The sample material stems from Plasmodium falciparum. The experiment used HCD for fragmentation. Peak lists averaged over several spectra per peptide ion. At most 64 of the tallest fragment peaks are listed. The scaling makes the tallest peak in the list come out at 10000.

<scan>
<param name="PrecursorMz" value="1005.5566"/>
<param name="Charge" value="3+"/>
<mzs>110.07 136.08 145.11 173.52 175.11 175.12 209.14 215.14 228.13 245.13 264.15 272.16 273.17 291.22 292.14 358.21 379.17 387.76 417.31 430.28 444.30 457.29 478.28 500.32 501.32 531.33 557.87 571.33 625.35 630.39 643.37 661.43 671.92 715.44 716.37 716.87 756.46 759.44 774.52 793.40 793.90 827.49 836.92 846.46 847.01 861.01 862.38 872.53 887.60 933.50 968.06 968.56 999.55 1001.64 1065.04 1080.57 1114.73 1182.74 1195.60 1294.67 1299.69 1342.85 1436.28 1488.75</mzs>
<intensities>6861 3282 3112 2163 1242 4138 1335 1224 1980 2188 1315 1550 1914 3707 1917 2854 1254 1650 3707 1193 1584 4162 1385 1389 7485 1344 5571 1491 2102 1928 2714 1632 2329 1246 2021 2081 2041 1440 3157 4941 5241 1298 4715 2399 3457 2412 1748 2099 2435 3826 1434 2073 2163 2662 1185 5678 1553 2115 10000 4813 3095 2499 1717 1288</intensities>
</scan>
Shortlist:
1) (itraq4)-K(itraq4)PFLINLIDSPGHVDFSSEVTAALR (prob. 99%)
Modifications: an iTRAQ 4-plex tag on the N-terminus and an iTRAQ 4-plex tag on K1
Calculated monoisotopic mass: 3013.6480 Da
Explained intensity: 74%
Bonds covered: 20 of 24
Residues whose order the peaks leave open: P2-F3, I8-D9, A22-L24
Ions assigned: 175.12: y1 | 430.28: y4 | 531.33: y5 | 630.39: y6 | 759.44: y7 | 846.46: y8 | 933.50: y9 | 1080.57: y10 | 1195.60: y11 | 1294.67: y12 | 716.37: y13(2+) | 1488.75: y14 | 793.40: y15(2+) | 836.92: y16(2+) | 1299.69: y24(2+) | 417.31: b1 | 661.43: b3 | 774.52: b4 | 387.76: b4(2+) | 887.60: b5 | 444.30: b5(2+) | 1001.64: b6 | 501.32: b6(2+) | 1114.73: b7 | 557.87: b7(2+) | 1342.85: b9 | 671.92: b9(2+) | 715.44: b10(2+) | 861.01: b13(2+) | 968.06: b15(2+) | 999.55: precursor-H2O(3+) | 228.13: int. IN | 245.13: int. PF | 272.16: int. VTA | 292.14: int. PGH | 358.21: int. PFL | 379.17: int. SPGH | 110.07: immonium H | 145.11: cleaved tag | 716.87: y13(2+)+i | 793.90: y15(2+)+i | 968.56: b15(2+)+i